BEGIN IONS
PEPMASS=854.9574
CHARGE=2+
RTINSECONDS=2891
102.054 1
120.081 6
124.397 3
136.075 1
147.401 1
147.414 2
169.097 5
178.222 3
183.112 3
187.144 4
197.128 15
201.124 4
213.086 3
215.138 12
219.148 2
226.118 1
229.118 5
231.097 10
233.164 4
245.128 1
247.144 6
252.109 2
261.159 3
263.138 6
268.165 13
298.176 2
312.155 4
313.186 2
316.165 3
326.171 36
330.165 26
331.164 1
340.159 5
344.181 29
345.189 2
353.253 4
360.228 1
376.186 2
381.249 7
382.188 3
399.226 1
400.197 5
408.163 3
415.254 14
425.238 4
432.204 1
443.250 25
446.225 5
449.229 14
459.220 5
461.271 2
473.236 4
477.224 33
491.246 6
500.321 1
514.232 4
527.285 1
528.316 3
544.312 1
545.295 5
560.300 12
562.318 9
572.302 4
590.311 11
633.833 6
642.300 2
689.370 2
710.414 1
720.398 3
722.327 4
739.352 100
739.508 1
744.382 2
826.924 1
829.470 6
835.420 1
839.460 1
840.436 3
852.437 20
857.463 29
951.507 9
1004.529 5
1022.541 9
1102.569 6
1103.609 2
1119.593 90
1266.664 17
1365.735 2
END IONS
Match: ITEVFPAVIPQNHPF (prob. 99%)
Chemical formula: C82H121N19O21
Monoisotopic mass: 1707.8984 Da
Precursor mass error: +1.1 ppm
Intensity explained: 81%
Bond coverage: 11 of 14
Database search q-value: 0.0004
Precursor neutral mass: 1707.900 Da
Termini: one end was not made by the enzyme
Order not shown by the fragments: I1-T2, Q11-N12, P14-F15
Fragment assignments: 739.352 y6; 1119.593 y10; 326.171 b3-H2O; 477.224 int. PQNH; 344.181 b3; 330.165 int. TEV; 443.250 b4; 852.437 y7; 1266.664 y11; 197.128 b2-H2O; 415.254 a4; 268.165 int. PAV; 215.138 b2; 560.300 y10 2+; 590.311 b5; 231.097 int. TE; 562.318 a5; 951.507 y8; 1022.541 y9; 381.249 int. PAVI; 633.833 y11 2+; 120.081 Imm-F; 1102.569 y10-NH3; 247.144 int. VF; 263.138 y2; 400.197 y3; 229.118 int. EV; 169.097 int. PA; 340.159 int. PQN; 572.302 b5-H2O; 312.155 int. TEV-H2O; 722.327 y6-NH3; 187.144 a2; 425.238 b4-H2O; 201.124 int. EV-CO; 473.236 int. EVFP; 316.165 int. FPA; 213.086 int. TE-H2O; 382.188 y3-H2O; 376.186 int. EVF; 252.109 int. NH; 345.189 b3 isotope; 1365.735 y12; 219.148 int. VF-CO; 642.300 y5; 331.164 int. TEV isotope; 245.128 y2-H2O; 839.460 b8-H2O; 226.118 int. PQ; 102.054 Imm-E

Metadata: Fragmentation: HCD; instrument: Orbitrap Fusion ETD. Sample: chemically synthesised peptides.